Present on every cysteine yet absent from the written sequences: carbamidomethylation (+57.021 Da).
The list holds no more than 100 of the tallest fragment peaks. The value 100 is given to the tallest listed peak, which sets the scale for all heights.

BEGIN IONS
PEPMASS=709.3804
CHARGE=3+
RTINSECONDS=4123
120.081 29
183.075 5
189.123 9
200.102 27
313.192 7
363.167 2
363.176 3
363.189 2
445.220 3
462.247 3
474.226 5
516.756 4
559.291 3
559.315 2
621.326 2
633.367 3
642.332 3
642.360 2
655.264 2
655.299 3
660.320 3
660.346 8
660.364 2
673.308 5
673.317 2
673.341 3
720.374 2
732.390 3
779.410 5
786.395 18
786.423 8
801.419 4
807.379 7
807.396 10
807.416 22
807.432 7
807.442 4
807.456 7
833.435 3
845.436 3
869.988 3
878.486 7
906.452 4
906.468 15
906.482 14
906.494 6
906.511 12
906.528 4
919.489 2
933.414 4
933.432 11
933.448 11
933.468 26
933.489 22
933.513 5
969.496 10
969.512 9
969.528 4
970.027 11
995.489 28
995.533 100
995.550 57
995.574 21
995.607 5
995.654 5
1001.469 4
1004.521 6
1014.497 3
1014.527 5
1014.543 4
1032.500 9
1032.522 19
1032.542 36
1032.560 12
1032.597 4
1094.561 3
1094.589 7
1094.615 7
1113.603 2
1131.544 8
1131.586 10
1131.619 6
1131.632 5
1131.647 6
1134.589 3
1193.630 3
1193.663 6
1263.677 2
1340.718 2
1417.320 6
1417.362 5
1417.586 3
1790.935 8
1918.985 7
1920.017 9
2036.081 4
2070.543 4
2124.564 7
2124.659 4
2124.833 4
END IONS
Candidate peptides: {"AQLSTGDIFVVPAGHPVTFVA": "low", "AQLSTGDLFVVPAGHPVTFVA": "low"}
Annotated peaks for the first candidate: {"y10": 995.53, "b10": 1032.54, "imm F": 120.08, "b2": 200.10, "b9": 933.47, "b8": 786.40, "b19-18": 1920.02, "y2": 189.12, "b19^2": 969.51, "b18": 1790.94, "b3": 313.19, "y11": 1094.59, "y12": 1193.66, "b11": 1131.62, "b10-18": 1014.53, "b2-17": 183.08, "y6": 633.37, "b7-18": 655.30, "PAGH internal": 363.18, "b17^2": 845.44, "b7": 673.32, "y13": 1340.72, "b11-18": 1113.60}

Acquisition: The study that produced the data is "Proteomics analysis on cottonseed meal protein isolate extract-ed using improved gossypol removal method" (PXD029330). The sample material stems from Gossypium hirsutum. Sample details: material: cottonseed meal protein isolate; treatment: gossypol removal (phosphoric acid in ethanol). Protein digestion was performed with trypsin. Recorded on TripleTOF 6600.